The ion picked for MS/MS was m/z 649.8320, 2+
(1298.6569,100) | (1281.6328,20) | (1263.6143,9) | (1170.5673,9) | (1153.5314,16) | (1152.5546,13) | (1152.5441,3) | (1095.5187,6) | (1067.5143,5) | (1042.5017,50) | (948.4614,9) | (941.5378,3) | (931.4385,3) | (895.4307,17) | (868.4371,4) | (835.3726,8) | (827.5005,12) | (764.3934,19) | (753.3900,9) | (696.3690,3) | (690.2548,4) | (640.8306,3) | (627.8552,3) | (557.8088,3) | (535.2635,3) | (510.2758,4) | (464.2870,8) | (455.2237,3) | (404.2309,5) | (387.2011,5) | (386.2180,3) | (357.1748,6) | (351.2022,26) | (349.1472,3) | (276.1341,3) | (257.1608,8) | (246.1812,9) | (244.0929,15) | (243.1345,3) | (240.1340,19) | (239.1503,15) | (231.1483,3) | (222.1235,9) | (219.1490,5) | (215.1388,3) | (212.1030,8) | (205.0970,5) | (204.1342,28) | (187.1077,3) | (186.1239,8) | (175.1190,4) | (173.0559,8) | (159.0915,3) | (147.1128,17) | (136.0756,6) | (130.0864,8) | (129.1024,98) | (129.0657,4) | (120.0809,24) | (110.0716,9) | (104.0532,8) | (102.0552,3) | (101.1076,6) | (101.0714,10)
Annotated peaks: y1 +K 147.1128 | y2 +G 204.1342 | y3 +F 351.2022 | y4 +L 464.2870 | y7 +GNE 764.3934 | y8 +M 895.4307 | y9 +F 1042.5017 | y10 +Q 1170.5673 | b2 +KQ 257.1608 | b3 +F 404.2309 | b7 835.3726 | b8 +L 948.4614 | b9 +F 1095.5187 | b10 +G 1152.5546 | y1-H2O 129.1024 | y1-NH3 130.0864 | y2-H2O 186.1239 | y2-NH3 187.1077 | y10-NH3 1153.5314 | b2-H2O 239.1503 | b2-NH3 240.1340 | b3-H2O 386.2180 | b3-NH3 387.2011 | b8-NH3 931.4385 | a1 101.1076 | precursor-H2O 2+ 640.8306 | precursor 1298.6569 | internal-FG 205.0970 | internal-EL-CO 215.1388 | internal-EL 243.1345 | internal-NE 244.0929 | internal-QF 276.1341 | internal-NEL 357.1748 | Q immonium 101.0714 | E immonium 102.0552 | M immonium 104.0532 | F immonium 120.0809
Hits:
- KQFMGNELFGK	0.99
Mods: none
Formula: C59H91N15O16S
Theoretical neutral mass: 1297.6489 Da
Precursor mass error: +0.4 ppm
Bond coverage: 8 of 10
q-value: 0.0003
Protein: D-3-phosphoglycerate dehydrogenase (NEMVEDRAFT_v1g170150, A7SFV8)
Organism: Nematostella vectensis
Precursor neutral mass: 1297.649 Da

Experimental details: Species of origin: Nematostella vectensis. enzyme=trypsin. The measurements were made on Q Exactive. Peaks come from MaxQuant's processed lists, in which most multiply charged fragments are given as 1+.